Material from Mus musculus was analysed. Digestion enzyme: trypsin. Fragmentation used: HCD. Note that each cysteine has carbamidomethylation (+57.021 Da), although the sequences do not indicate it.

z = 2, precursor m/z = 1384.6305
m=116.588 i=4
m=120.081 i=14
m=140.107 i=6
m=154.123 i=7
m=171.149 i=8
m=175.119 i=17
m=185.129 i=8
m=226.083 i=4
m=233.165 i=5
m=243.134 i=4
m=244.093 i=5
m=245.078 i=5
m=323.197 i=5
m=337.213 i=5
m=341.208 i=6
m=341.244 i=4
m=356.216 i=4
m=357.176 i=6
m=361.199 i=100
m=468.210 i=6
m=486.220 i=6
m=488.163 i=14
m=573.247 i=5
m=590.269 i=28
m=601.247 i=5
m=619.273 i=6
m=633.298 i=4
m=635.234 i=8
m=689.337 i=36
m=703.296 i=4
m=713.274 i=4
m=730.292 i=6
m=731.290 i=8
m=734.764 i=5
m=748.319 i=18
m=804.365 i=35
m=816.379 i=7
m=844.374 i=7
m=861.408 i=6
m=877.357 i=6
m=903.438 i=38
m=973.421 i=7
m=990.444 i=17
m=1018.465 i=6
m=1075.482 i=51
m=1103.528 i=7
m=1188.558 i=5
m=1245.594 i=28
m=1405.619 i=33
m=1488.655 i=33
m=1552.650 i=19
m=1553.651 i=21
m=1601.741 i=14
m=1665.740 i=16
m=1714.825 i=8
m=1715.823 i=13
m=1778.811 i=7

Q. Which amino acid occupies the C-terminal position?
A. The residue is arginine (R).

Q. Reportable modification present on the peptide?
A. Reportable modification: yes; oxidation on M11.

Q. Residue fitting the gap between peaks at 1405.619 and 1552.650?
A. Here the gap is 147.031, a match for methionine (M) with oxidation with its residue mass of 147.035.

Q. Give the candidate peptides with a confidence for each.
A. IFDENELELLM[Oxidation]CGLGDVDVNDWR [99%]

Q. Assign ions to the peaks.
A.
mz,ion
120.081,imm. F
175.119,y1+
226.083,int EN-H2O
233.165,a2+
243.134,int EL
244.093,int EN
245.078,int DE
356.216,int LEL
357.176,int NEL
361.199,y2+
486.220,int ENEL
488.163,int DENE
573.247,y4-NH3+
590.269,y4+
619.273,b5+
689.337,y5+
731.290,b6-NH3+
748.319,b6+
804.365,y6+
844.374,b7-NH3+
861.408,b7+
903.438,y7+
973.421,b8-NH3+
990.444,b8+
1018.465,y8+
1075.482,y9+
1103.528,b9+
1188.558,y10+
1245.594,y11+
1405.619,y12+
1488.655,y13-CH4SO+
1552.650,y13+
1553.651,y13+ M+1
1601.741,y14-CH4SO+
1665.740,y14+
1714.825,y15-CH4SO+
1715.823,y15-CH4SO+ M+1
1778.811,y15+

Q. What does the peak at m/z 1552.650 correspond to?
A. The ion y13+ accounts for m/z 1552.650: the last 13 residues (MCGLGDVDVNDWR), charge 1+.

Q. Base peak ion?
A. Ion: y2+. m/z: 361.199. Corresponds to the last 2 residues (WR), charge 1+.

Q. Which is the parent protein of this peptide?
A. E3 ubiquitin-protein ligase NEDD4 (Nedd4, P46935), residues 754 to 776; the same sequence is also encoded elsewhere (other genes: 1).